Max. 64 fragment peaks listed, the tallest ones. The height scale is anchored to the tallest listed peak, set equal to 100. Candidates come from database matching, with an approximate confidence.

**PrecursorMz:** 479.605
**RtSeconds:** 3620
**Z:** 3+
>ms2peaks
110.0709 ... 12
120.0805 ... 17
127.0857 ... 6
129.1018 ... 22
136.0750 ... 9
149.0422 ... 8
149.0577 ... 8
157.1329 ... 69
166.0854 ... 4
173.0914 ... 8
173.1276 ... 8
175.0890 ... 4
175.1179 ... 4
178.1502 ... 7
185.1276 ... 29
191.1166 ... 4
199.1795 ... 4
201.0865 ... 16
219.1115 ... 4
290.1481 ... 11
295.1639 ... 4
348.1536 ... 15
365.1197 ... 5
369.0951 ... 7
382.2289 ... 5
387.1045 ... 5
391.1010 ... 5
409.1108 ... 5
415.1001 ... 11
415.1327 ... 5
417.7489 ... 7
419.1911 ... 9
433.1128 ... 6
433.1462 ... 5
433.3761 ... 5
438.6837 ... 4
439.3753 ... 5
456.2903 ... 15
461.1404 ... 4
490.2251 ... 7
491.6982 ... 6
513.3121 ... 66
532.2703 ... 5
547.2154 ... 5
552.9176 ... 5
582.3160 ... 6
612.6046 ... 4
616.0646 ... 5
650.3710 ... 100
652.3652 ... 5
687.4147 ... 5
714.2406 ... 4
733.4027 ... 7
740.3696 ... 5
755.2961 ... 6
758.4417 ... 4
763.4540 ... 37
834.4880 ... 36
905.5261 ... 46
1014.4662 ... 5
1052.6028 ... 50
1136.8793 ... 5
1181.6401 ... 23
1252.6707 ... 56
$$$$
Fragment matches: 175.1179 = y1 +R, 456.2903 = y4 +PAL, 513.3121 = y5 +G, 650.3710 = y6 +H, 763.4540 = y7 +L, 382.2289 = y7(2+), 834.4880 = y8 +A, 417.7489 = y8(2+), 905.5261 = y9 +A, 1052.6028 = y10 +F, 1181.6401 = y11 +E, 1252.6707 = y12 +A, 185.1276 = b2 +AL, 532.2703 = b5 +AEF, 582.3160 = y11-H2O(2+), 157.1329 = a2, 173.0914 = internal AE-CO, 191.1166 = internal FA-CO, 201.0865 = internal AE, 219.1115 = internal FA, 290.1481 = internal FAA, 348.1536 = internal AEF, 419.1911 = internal AEFA, 110.0709 = imm H, 120.0805 = imm F
ID: ALAEFAALHGPALR (99%)
Mods: none | Monoisotopic mass: 1435.7936 Da | Bonds covered: 10 of 13 | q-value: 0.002 | Protein: Tubulin--tyrosine ligase-like protein 12 (TTLL12, Q14166) | Location: 27-40 | Order not shown by the fragments: A1-L2, P11-L13

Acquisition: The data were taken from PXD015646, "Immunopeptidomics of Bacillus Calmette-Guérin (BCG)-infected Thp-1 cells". Experimental condition: organism: Homo sapiens infected with Mycobacterium bovis BCG; strain: THP-1; material: macrophage-like cells (PMA-differentiated); treatment: infection with BCG-GFP; extract: HLA class I-bound peptides (W6/32 immunoprecipitation); fraction: pooled odd HPLC fractions. Prep note: protease digestion skipped. Instrument of acquisition: Orbitrap Fusion Lumos.